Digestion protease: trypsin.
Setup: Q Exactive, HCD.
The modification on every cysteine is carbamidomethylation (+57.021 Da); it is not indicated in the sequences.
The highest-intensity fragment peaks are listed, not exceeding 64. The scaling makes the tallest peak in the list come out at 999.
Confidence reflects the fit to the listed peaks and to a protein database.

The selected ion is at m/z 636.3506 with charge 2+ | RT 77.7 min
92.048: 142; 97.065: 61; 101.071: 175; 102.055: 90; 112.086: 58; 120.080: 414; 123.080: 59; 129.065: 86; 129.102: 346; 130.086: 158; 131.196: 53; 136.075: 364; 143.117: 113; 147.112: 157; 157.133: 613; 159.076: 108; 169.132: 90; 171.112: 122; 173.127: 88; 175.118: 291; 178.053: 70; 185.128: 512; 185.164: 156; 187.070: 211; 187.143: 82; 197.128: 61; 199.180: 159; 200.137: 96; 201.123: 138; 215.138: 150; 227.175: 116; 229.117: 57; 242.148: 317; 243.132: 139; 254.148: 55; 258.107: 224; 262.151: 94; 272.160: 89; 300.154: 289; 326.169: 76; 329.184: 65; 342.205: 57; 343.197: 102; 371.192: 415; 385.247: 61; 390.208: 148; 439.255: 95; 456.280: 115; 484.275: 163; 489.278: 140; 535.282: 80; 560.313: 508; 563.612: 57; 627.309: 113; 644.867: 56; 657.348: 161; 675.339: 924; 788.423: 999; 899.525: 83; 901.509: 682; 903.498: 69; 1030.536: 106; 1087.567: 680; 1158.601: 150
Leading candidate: LAGELLDAVQSR
Reliability: 99%
Modifications: none; Formula: C54H94N16O19; Theoretical neutral mass: 1270.6881 Da; Matched intensity: 73%; Backbone bonds with an ion: 11 of 11; Measured neutral mass: 1270.687 Da
Ions assigned: 101.071 = Imm-Q, 102.055 = Imm-E, 112.086 = Imm-R-NH3, 129.065 = int(AG), 143.117 = int(AV-CO), 157.133 = a2, 159.076 = int(GE-CO), 171.112 = int(AV), 175.118 = y1, 185.128 = b2, 187.070 = int(GE), 199.180 = int(LL-CO), 201.123 = int(LD-CO), 215.138 = int(EL-CO), 227.175 = int(LL), 229.117 = int(LD), 242.148 = b3, 243.132 = int(EL), 258.107 = int(AGE), 262.151 = y2, 300.154 = int(GEL), 343.197 = a4, 371.192 = b4, 390.208 = y3, 456.280 = a5, 484.275 = b5, 489.278 = y4, 535.282 = y10-H2O++, 560.313 = y5, 675.339 = y6, 788.423 = y7, 901.509 = y8, 1030.536 = y9, 1087.567 = y10, 1158.601 = y11